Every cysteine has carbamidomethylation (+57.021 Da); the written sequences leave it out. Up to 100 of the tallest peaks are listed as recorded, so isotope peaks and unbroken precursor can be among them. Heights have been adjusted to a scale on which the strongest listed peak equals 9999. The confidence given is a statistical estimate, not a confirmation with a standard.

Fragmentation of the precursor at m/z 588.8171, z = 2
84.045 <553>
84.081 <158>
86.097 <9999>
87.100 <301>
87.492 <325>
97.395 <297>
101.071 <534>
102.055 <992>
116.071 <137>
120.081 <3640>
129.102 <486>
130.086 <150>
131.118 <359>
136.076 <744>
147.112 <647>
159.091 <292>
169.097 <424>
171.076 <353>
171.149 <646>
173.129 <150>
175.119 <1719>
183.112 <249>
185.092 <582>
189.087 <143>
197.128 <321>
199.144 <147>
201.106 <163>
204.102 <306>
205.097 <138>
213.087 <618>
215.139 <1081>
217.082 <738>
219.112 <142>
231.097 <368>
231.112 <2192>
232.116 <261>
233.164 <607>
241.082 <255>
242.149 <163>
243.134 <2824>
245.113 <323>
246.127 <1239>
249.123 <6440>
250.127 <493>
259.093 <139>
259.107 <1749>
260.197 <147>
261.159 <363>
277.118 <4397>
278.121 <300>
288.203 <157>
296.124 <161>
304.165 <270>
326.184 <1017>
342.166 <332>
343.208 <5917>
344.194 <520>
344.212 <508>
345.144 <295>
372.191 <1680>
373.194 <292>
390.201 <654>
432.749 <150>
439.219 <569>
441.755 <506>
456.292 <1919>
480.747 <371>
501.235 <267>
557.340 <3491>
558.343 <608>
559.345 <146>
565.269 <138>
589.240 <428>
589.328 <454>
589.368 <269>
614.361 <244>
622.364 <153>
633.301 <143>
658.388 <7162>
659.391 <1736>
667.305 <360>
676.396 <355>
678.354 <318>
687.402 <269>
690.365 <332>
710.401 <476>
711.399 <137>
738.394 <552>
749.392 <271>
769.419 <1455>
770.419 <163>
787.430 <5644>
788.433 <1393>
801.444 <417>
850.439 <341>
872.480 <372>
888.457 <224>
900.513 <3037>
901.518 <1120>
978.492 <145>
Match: EFLETTLPAR
Estimated confidence: near certain, 99%
Modified residues: none
Chemical formula: C53H85N13O17
Calculated mass: 1175.6186 Da
Error: +0.9 ppm
Explained intensity: 78%
Bond coverage: 7 of 9
Source protein: Glutathione S-transferase (PLOB_00001228, A0ABN8Q2C5)
Protein positions: 344-353
Organism: Porites lobata
Precursor neutral mass: 1175.620 Da
Residues the ladder does not order: E1-F2, P8-A9
Annotation: 84.045 imm(E-18), 86.097 imm(L/I), 87.100 imm(L/I)+i, 102.055 a1, 120.081 imm(F), 169.097 internal-PA, 175.119 y1, 197.128 internal-TL-18, 213.087 internal-ET-18, 215.139 internal-TL, 231.097 internal-ET, 233.164 internal-FL-28, 243.134 internal-LE, 249.123 a2, 250.127 a2+i, 259.107 b2-18, 261.159 internal-FL, 277.118 b2, 278.121 b2+i, 326.184 y3-17, 343.208 y3, 344.212 y3+i, 372.191 b3-18, 373.194 b3-18+i, 390.201 b3, 441.755 y8-18^2, 456.292 y4, 501.235 b4-18, 557.340 y5, 558.343 y5+i, 658.388 y6, 659.391 y6+i, 769.419 y7-18, 770.419 y7-18+i, 787.430 y7, 788.433 y7+i, 900.513 y8, 901.518 y8+i
Looks chimeric with: VGFANGAEIGLK [z=2] - 147.112 y1, 260.197 y2, 304.165 b3, 559.345 y5, 687.402 y7, 801.444 y8, 872.480 y9

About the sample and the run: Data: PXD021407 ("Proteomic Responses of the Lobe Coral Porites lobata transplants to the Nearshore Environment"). Organism(s): Porites lobata. Reciprocal transplant experiment with lobe coral colonies from a polluted nearshore site and a less polluted offshore site, testing whether the populations are locally adapted. Fragments of three colonies per population were back- or cross-transplanted for 30 days (4 origin-by-site treatments) and the coral host proteome was compared. Sample details: material: coral fragment; extract: host S9 post-mitochondrial protein fraction, tryptic digest. The enzyme used for digestion was trypsin. Fragment spectra were generated by HCD and measured on Q Exactive.